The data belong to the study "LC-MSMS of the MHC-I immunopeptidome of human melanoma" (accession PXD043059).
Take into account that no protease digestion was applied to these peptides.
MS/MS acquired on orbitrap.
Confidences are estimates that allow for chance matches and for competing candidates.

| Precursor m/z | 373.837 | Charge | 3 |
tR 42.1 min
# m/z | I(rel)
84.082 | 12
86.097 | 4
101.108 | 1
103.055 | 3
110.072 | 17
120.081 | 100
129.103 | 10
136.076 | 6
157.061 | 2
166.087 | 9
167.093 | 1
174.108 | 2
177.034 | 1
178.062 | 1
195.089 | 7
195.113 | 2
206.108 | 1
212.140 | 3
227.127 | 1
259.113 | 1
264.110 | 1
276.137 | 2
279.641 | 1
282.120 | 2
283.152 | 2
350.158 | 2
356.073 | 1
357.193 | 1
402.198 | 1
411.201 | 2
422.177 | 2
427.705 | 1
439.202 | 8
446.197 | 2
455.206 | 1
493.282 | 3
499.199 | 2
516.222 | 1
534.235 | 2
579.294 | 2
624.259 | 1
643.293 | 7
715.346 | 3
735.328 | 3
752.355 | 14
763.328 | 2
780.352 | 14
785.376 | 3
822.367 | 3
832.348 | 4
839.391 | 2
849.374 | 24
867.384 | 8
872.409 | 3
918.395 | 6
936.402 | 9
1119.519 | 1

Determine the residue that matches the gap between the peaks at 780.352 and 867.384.
The interval measures 87.032 and matches serine (S), residue mass 87.032.

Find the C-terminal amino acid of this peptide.
F, that is, phenylalanine.

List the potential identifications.
KM(+15.99)YFGHSSF
Assignment confidence: confident

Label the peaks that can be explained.
* 120.081 = imm. F
* 849.374 = b7-H2O
* 110.072 = imm. H
* 752.355 = a6
* 780.352 = b6
* 84.082 = imm. K-NH3
* 936.402 = b8-H2O
* 166.087 = y1
* 439.202 = b3
* 867.384 = b7
* 643.293 = b5
* 195.089 = internal GH
* 136.076 = imm. Y
* 212.140 = b2-CH4SO
* 282.120 = internal GHS
* 763.328 = b6-NH3
* 422.177 = b3-NH3
* 534.235 = y5
* 276.137 = b2
* 579.294 = b5-CH4SO
* 839.391 = a7
* 259.113 = b2-NH3
* 264.110 = internal GHS-H2O
* 167.093 = internal GH-CO
* 101.108 = a1
* 516.222 = y5-H2O